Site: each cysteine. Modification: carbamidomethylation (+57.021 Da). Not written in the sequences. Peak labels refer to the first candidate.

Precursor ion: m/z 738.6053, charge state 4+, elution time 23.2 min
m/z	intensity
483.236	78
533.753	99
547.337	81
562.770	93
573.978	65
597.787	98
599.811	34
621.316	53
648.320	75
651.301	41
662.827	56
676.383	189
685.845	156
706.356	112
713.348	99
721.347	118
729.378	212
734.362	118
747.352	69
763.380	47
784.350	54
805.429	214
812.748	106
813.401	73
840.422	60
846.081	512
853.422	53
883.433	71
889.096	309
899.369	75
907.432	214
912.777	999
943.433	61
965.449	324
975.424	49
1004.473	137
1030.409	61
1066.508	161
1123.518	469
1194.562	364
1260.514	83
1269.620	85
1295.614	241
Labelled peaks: nothing assigned
Shortlist: unidentified

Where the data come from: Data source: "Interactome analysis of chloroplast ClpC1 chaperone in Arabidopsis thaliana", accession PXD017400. The sample comes from Arabidopsis thaliana. Conditions of this sample: material: rosette leaf, StrepTactin affinity eluate. Enzyme used for proteolysis: trypsin. Note that the instrument was Q Exactive.